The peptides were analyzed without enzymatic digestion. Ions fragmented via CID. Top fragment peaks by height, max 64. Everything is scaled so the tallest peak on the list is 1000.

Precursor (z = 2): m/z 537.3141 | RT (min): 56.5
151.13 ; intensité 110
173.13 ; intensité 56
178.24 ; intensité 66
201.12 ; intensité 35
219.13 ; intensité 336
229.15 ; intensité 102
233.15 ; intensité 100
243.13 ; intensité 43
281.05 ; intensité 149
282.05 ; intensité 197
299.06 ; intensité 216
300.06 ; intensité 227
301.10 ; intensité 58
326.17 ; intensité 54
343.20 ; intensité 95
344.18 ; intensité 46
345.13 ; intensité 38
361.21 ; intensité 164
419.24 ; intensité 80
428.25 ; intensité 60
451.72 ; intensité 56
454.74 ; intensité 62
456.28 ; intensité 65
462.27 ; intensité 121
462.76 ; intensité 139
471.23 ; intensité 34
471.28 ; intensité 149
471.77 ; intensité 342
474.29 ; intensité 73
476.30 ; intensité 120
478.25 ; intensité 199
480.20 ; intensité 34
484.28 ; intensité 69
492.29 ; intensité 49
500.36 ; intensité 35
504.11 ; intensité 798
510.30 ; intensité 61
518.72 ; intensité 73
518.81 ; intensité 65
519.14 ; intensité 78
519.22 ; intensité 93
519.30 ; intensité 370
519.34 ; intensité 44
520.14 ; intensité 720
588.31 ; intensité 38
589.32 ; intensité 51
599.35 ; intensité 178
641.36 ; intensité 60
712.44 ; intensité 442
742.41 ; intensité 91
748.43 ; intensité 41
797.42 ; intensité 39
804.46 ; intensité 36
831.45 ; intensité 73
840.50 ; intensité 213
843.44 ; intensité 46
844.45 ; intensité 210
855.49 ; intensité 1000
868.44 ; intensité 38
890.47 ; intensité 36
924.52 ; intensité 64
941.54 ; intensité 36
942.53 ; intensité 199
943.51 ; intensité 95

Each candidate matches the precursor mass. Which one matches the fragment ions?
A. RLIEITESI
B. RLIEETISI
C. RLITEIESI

B, peptide RLIEETISI. Matched fragment ions of the b and y series: 5 for A, 7 for B and 5 for C.

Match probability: 0.99
Peak assignments: {"201.12": "y2-H2O", "219.13": "y2", "326.17": "int ETI-H2O", "344.18": "int ETI", "419.24": "b7-H2O++", "428.25": "b7++", "462.76": "b8-H2O++", "471.77": "b8++", "641.36": "b5", "742.41": "b6", "855.49": "b7", "924.52": "b8-H2O", "942.53": "b8"}
Another precursor seems to contribute: TRDLLIQTI (2+, m/z 536.82): y2 233.15, y3 361.21, y4 474.29, b5 599.35, b6 712.44, b7 840.50, b8 941.54